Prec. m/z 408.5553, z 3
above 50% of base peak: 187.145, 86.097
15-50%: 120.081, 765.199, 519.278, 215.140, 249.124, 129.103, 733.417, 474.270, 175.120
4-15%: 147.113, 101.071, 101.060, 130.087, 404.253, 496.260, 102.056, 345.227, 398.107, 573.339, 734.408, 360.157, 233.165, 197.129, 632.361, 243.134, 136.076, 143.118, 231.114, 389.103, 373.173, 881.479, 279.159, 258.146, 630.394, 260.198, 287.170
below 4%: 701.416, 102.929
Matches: {"TIEFTIDKEK": "99%"}
Modified residues: none
Elemental formula: C55H90N12O19
Precursor error: -0.4 ppm
Share of listed intensity explained: 69%
Bond coverage: 6 of 9
Precursor neutral mass: 1222.644 Da
Ion assignments:
147.113 y1
404.253 y3
519.278 y4
632.361 y5
733.417 y6
215.140 b2
129.103 y1-H2O
130.087 y1-NH3
258.146 y2-H2O
496.260 y8-H2O²⁺
197.129 b2-H2O
187.145 a2
231.114 FT-H2O internal
243.134 IE internal
249.124 FT internal
373.173 DKE internal
86.097 Imm-L/I
102.056 Imm-E
120.081 Imm-F

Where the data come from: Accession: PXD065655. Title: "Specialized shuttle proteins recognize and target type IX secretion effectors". Sample origin: Flavobacterium johnsoniae. Recorded for this sample: strain: CJ1827 (streptomycin-resistant derivative of ATCC 17061); material: cell lysate; medium: Casitone Yeast Extract (CYE); extract: anti-GFP co-immunoprecipitation after DSSO cross-linking. The digesting enzyme was trypsin. Mass spectrometer: Q Exactive Plus. Peaks come from MaxQuant's processed lists, in which most multiply charged fragments are given as 1+.